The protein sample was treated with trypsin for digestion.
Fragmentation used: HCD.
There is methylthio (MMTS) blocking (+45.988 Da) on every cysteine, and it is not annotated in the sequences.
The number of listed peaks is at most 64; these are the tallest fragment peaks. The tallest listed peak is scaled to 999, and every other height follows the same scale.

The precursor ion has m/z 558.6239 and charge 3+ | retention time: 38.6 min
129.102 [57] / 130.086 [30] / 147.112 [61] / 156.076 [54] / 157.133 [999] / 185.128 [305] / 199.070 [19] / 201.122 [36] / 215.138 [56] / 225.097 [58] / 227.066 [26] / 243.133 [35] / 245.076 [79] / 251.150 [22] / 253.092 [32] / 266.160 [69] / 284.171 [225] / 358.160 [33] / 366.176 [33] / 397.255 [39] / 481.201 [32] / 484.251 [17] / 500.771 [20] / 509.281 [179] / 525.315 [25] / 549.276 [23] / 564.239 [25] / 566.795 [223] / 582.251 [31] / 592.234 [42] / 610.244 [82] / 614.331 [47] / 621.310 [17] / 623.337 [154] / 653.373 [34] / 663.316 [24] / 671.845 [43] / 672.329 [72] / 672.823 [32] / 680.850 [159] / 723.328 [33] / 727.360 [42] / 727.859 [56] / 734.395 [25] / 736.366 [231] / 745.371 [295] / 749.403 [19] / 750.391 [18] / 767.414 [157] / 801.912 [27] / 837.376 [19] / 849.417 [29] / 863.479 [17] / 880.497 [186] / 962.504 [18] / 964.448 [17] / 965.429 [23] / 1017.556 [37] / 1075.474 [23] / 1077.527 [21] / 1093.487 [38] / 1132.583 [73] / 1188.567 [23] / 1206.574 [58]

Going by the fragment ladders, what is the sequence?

The precursor has m/z 558.6239 and charge 3+, which gives a neutral mass of 1672.850 Da.

The y ions, taken from the C-terminus, build up from water plus a proton (19.018):
y1 147.112: +128.094 = K
y2 284.171: +137.059 = H
y3 397.255: +113.084 = L/I
y4 525.315: +128.060 = Q
y5 653.373: +128.058 = Q
y6 767.414: +114.041 = N
y7 880.497: +113.083 = L/I
y8 1017.556: +137.059 = H
y9 1132.583: +115.027 = D
Taking the last y ion from MH+ leaves 541.27 = an unread stretch

What the steps support is <gap 541.27>DHLNQQLHK; they leave the rest open. L is written for L/I.

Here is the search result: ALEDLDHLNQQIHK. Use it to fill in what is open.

541.27 = ALEDL (calculated 541.275)
Calculated mass 1672.853 Da; observed 1672.850 Da.

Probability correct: 99%
Fragment assignments: 157.133: a2, 185.128: b2, 745.371: y12++, 736.366: y12-H2O++, 284.171: y2, 566.795: y9++, 880.497: y7, 509.281: y8++, 680.850: y11++, 767.414: y6, 623.337: y10++, 245.076: ED internal, 1132.583: y9, 266.160: y2-H2O, 147.112: y1, 225.097: DH-CO internal, 129.102: y1-H2O, 215.138: LE-CO internal, 614.331: y10-H2O++, 671.845: y11-H2O++, 397.255: y3, 1017.556: y8, 243.133: LE internal, 653.373: y5, 358.160: LED internal, 366.176: LDH internal, 253.092: DH internal, 481.201: DLDH internal, 130.086: y1-NH3, 801.912: y13++, 227.066: ED-H2O internal, 525.315: y4, 251.150: HL internal, 500.771: y8-NH3++, 750.391: y6-NH3, 863.479: y7-NH3, 484.251: LNQQ internal